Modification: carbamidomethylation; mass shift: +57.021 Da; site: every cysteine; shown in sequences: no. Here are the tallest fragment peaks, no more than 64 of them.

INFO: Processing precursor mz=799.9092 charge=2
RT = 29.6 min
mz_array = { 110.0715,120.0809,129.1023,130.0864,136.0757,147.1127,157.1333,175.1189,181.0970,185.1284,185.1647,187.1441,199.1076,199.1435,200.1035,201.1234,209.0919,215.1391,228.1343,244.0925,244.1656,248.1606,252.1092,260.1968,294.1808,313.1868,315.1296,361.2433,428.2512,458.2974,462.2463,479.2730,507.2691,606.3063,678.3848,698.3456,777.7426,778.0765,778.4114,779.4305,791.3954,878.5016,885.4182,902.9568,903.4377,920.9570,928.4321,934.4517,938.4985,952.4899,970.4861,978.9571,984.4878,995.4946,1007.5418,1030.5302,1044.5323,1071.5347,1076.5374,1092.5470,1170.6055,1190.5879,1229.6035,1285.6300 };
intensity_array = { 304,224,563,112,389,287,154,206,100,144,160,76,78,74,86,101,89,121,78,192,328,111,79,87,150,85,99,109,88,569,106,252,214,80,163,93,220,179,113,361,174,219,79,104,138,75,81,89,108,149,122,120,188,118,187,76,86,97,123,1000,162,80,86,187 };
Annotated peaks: 147.1127 (y1) | 260.1968 (y2) | 361.2433 (y3) | 458.2974 (y4) | 678.3848 (y6) | 779.4305 (y7) | 878.5016 (y8) | 1007.5418 (y9) | 1170.6055 (y10) | 1285.6300 (y11) | 185.1284 (b2) | 313.1868 (b3) | 129.1023 (y1-H2O) | 130.0864 (y1-NH3) | 698.3456 (y12-H2O²⁺) | 157.1333 (a2) | 315.1296 (AQD internal) | 136.0757 (Y immonium)
Peptide: LAQDYEVTGYPTLK at M+1 (confidence 90%)
Modifications: none; Formula: C73H112N16O24; Explained intensity: 37%

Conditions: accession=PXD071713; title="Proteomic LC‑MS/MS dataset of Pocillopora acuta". The biological source of the sample is Pocillopora acuta. Conditions of this sample: material: whole larvae (pool of 10); time: stage 4 settler. The digest was prepared with trypsin. Acquisition: HCD on Q Exactive HF.